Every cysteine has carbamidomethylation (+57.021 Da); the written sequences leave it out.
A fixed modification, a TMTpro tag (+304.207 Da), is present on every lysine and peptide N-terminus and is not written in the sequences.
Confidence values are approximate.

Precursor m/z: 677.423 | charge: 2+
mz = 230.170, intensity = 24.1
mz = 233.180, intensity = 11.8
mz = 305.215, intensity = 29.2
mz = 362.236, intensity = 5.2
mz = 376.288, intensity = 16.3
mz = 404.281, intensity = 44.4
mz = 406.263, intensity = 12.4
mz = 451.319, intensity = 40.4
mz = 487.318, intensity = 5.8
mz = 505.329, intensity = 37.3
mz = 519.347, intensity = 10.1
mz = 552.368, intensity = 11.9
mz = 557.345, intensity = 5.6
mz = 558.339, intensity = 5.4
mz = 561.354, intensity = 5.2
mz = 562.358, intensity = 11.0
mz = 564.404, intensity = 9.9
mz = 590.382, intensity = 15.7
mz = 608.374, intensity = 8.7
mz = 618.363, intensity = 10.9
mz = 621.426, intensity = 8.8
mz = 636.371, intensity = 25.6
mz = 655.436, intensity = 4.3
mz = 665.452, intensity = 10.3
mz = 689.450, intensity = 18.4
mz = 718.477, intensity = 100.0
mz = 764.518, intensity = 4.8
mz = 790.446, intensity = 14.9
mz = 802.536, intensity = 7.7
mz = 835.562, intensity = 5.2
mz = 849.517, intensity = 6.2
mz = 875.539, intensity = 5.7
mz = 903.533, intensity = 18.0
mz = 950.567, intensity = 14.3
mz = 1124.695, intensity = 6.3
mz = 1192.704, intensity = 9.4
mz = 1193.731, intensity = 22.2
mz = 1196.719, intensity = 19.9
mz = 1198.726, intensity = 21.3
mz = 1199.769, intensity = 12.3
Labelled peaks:
y4: 718.477
b1: 404.281
y1: 451.319
b2: 505.329
intact tag: 305.215
b3: 636.371
b6: 903.533
a1: 376.288
b5: 790.446
y6: 950.567
b3-H2O: 618.363
y2: 564.404
y3: 621.426
a3: 608.374
y5: 849.517
b2-H2O: 487.318
a6: 875.539
Top candidate: VTMPGIK, probability 0.99
Modified residues: only the fixed ones
Calculated monoisotopic mass: 1352.8347 Da
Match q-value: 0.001
Protein: Neuroblast differentiation-associated protein AHNAK (AHNAK, Q09666)
Precursor neutral mass: 1352.831 Da
Specificity: one end was not made by the enzyme
Order taken from the database: none

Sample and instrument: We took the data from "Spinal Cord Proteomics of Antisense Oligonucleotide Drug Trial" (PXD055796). Origin (species): Homo sapiens. Sample conditions: run type: fraction series; material: spinal cord tissue; extract: high-pH reversed-phase peptide fraction; fraction: 28. The protein sample was treated with trypsin for digestion. MS instrument: Orbitrap Astral | fragmentation: HCD.